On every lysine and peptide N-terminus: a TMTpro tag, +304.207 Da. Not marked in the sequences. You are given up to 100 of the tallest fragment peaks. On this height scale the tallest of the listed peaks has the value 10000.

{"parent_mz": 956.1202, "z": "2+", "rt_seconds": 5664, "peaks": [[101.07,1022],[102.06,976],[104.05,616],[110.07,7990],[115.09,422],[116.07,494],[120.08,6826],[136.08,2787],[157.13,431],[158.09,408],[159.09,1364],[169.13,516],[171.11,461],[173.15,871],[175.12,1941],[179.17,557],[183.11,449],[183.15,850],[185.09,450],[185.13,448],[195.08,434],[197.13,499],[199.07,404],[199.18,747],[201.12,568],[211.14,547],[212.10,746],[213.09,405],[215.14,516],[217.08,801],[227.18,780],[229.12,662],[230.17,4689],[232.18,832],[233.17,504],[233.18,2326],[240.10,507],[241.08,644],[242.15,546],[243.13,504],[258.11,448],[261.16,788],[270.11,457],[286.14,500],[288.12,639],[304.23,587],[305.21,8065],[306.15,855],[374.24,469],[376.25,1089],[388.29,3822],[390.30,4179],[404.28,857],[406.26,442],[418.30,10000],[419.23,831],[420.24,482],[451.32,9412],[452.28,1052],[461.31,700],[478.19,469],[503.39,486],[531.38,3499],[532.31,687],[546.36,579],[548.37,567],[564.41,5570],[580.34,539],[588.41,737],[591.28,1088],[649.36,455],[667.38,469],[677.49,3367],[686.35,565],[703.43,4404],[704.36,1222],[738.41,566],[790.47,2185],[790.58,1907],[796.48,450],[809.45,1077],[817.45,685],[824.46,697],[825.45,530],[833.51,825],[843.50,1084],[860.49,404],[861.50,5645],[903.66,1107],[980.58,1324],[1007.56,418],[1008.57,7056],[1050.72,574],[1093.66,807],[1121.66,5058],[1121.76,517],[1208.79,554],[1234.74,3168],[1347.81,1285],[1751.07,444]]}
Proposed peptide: IIGDSAFLLILK
Match confidence: 99%
Elemental formula: C79[13C]14H157N15[15N]4O22 | Monoisotopic mass: 1910.2102 Da | Precursor error: +8.2 ppm | Explained intensity: 60% | Protein's organism: Mus musculus | Neutral mass: 1910.226 Da | Residues the ladder does not order: none
Annotation: 120.08 imm F; 171.11 int IG; 199.18 int LL-CO; 227.18 int LL; 233.17 int FL-CO; 261.16 int FL; 286.14 int IGD; 305.21 whole tag; 306.15 int SAF; 374.24 int FLL; 390.30 a1; 418.30 b1; 419.23 int SAFL; 451.32 y1; 503.39 a2; 531.38 b2; 564.41 y2; 588.41 b3; 677.49 y3; 703.43 b4; 790.47 b5; 790.58 y4; 833.51 a6; 843.50 b6-H2O; 861.50 b6; 903.66 y5; 980.58 a7; 1008.57 b7; 1050.72 y6; 1093.66 a8; 1121.66 b8; 1121.76 y7; 1234.74 b9

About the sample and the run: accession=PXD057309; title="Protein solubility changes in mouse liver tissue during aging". Sample: Mus musculus. The study examines how protein solubility changes in mouse liver with age, profiling soluble and insoluble (insolubilome) protein fractions. Liver tissue fractions from mice of different ages were TMT 18-plex labelled, pooled and fractionated, so each run holds all conditions. The sample was digested using trypsin. The instrument was Orbitrap Exploris 480, and the fragmentation method was HCD.